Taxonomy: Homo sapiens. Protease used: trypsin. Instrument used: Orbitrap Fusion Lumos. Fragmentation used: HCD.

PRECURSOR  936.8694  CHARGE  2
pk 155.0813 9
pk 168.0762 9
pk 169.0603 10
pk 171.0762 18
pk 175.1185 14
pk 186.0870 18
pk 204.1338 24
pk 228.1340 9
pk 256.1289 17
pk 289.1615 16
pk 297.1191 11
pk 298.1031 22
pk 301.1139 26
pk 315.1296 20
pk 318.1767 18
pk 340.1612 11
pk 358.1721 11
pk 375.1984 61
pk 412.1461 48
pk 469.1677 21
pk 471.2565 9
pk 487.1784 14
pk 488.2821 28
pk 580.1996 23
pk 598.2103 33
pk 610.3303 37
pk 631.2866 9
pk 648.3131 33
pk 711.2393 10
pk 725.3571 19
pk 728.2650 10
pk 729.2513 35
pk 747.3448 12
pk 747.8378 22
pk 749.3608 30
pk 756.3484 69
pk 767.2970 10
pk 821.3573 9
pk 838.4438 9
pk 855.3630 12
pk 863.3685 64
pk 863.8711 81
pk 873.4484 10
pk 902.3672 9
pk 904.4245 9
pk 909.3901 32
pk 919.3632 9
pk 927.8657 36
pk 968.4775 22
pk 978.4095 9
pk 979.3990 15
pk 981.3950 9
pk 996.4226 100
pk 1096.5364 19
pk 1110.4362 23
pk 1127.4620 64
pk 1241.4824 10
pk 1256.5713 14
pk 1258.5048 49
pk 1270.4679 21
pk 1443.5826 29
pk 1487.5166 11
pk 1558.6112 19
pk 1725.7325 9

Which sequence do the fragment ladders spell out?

Precursor m/z = 936.8694, charge = 2+, neutral mass = 1871.724 Da.

Reading the y ions from the C-terminus, with water plus a proton (19.018) as the start:
y2 204.1338: +185.1160 = a gap that fits G + K (order open)
y3 318.1767: +114.0429 = N
y4 375.1984: +57.0217 = G
y5 488.2821: +113.0837 = L/I
y6 648.3131: +160.0310 = C(+57.02)
y7 749.3608: +101.0477 = T
y8 909.3901: +160.0293 = C(+57.02)
y9 996.4226: +87.0325 = S
y10 1127.4620: +131.0394 = M
y11 1258.5048: +131.0428 = M
y13 1443.5826: +185.0778 = a gap that fits A + N, or G + Q (order open)
y14 1558.6112: +115.0286 = a mass that would fit D
From the final y ion to the full peptide (MH+): 314.12 = a gap that fits Q + W (order open)

b ions, from the N-terminus, starting at a proton (1.007):
b2 186.0870: +185.0797 = a gap that fits A + N, or G + Q (order open)
b3 315.1296: +129.0426 = E
b5 487.1784: +172.0488 = a gap that fits D + G (order open)

Given the precursor mass, the b ion at 487.1784 and the y ion at 1443.5826 break bonds that are 57.02 apart: G
Given the precursor mass, the b ion at 487.1784 and the y ion at 1258.5048 break bonds that are 128.06 apart: Q

Sequence with mass gaps: [gap 185.0797]E[gap 115.0286]GQMMSC[Carbamidomethyl]TC[Carbamidomethyl]LGN[gap 185.1160]. Read L as L or I.

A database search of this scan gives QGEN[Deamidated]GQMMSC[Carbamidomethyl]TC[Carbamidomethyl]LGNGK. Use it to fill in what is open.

Gap 185.0797 -> QG (185.080)
Gap 115.0286 -> N[Deamidated] (115.027)
Gap 185.1160 -> GK (185.116)
Its calculated mass is 1871.727 Da, and the precursor gives 1871.724.

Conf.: secure
Ions assigned: y2 = 204.1338; y3 = 318.1767; y4 = 375.1984; y5 = 488.2821; y6 = 648.3131; y7 = 749.3608; y8 = 909.3901; y9 = 996.4226; y10 = 1127.4620; y11 = 1258.5048; y13 = 1443.5826; y14 = 1558.6112; b2 = 186.0870; b3 = 315.1296; b5 = 487.1784; y4-NH3 = 358.1721; y5-NH3 = 471.2565; y6-NH3 = 631.2866; y9-H2O = 978.4095; y9-NH3 = 979.3990; y10-NH3 = 1110.4362; y11-NH3 = 1241.4824; b2-H2O = 168.0762; b2-NH3 = 169.0603; b3-H2O = 297.1191; b3-NH3 = 298.1031; b4-H2O = 412.1461; b5-H2O = 469.1677; b6-NH3 = 598.2103; b7-H2O = 728.2650; b7-NH3 = 729.2513; p-H2O(2+) = 927.8657; internal N[Deamidated]GQ = 301.1139